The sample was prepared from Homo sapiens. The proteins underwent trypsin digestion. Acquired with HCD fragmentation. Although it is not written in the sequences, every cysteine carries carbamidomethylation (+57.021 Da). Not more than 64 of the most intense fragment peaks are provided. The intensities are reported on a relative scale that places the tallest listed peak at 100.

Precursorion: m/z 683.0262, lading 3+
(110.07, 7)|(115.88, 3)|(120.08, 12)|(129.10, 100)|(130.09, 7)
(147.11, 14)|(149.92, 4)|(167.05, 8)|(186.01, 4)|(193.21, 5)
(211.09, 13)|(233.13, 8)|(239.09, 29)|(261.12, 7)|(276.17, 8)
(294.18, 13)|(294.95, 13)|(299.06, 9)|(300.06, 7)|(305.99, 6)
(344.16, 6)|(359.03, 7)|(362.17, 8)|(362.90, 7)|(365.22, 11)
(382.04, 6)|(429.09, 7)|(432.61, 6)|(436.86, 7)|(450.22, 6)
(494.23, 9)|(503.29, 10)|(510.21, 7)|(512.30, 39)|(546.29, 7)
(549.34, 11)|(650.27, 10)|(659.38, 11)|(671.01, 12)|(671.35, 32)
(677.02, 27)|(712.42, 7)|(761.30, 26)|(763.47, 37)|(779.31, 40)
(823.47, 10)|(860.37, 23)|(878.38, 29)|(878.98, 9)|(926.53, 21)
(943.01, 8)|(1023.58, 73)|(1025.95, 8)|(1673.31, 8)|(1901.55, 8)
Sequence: CLQHQEVKPYTLALAFK selected as M+1 (40%); or CLQHQ[Deamidated]EVKPYTLALAFK (30%); or CLQ[Deamidated]HQEVKPYTLALAFK (15%)
Species: Homo sapiens | Precursor neutral mass: 2046.057 Da (M+1 peak)
Identified fragments for the first candidate: y1 = 147.11, y2 = 294.18, y3 = 365.22, y5 = 549.34, y7 = 763.47, y8 = 926.53, y9 = 1023.58, y9^2+ = 512.30, y1-H2O = 129.10, y1-NH3 = 130.09, y2-H2O = 276.17, y9-H2O^2+ = 503.29, b5-NH3 = 650.27, b6-NH3 = 779.31, b7-NH3 = 878.38, precursor-NH3^3+ = 677.02, int. PY-CO = 233.13, int. PY = 261.12, int. PYT-H2O = 344.16, int. PYT = 362.17, int. HQEV = 494.23, int. PYTLA = 546.29, int. PYTLAL = 659.38, imm(H) = 110.07, imm(F) = 120.08